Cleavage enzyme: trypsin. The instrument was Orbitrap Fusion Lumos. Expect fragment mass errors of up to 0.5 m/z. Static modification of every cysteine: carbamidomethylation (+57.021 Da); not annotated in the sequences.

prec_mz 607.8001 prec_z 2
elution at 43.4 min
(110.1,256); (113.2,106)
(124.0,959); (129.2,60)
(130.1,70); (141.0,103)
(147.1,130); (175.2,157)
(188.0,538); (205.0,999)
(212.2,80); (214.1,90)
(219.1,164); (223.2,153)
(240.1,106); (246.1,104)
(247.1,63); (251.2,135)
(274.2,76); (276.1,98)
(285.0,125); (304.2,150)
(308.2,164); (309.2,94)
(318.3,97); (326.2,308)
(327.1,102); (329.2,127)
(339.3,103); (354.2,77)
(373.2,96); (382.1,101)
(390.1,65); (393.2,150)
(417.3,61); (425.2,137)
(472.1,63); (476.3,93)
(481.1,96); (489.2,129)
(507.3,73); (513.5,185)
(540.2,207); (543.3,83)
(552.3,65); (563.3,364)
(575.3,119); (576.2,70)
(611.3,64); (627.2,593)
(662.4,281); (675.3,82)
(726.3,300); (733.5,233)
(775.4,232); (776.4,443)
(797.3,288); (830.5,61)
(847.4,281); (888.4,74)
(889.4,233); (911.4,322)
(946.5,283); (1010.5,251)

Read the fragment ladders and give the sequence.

Taking the precursor at m/z 607.8001 with its charge of 2+, we get a neutral mass of 1213.586 Da.

y ions, from the C-terminus, starting at water plus a proton (19.018):
y1 147.1: +128.1 = K/Q
y2 246.1: +99.0 = V
y3 393.2: +147.1 = possibly F, or M(+15.99)
y4 540.2: +147.0 = F
y5 627.2: +87.0 = S
y6 726.3: +99.1 = V
y7 797.3: +71.0 = A
y8 911.4: +114.1 = N
y9 1010.5: +99.1 = V
Taking the last y ion from MH+ leaves 204.1 = a gap that could be F + G, or G + M(+15.99)

b series, read from the N-terminus, beginning at a proton (1.007):
b2 205.0: +204.0 = a gap that could be F + G, or G + M(+15.99)
b3 304.2: +99.2 = V
b5 489.2: +185.0 = a gap that could be A + N, or G + K/Q
b 675.3: +186.1 = a gap that could be W, or A + D, or E + G, or S + V

That gives (204.0 Da)VNAVSF(147.1 Da)V(K/Q); these steps do not settle the rest.

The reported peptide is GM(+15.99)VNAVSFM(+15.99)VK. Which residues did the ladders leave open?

204.0 = GM(+15.99) (calculated 204.057)
147.1 = M(+15.99) (calculated 147.035)
Calculated mass 1213.584 Da; observed 1213.586 Da.

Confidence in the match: confident, 99%
Fragment assignments:
129.2 y1-H2O
130.1 y1-NH3
147.1 y1
205.0 b2
246.1 y2
276.1 a3
304.2 b3
390.1 a4
393.2 y3
472.1 b5-NH3
489.2 b5
540.2 y4
627.2 y5
675.3 b7
726.3 y6
797.3 y7
911.4 y8
1010.5 y9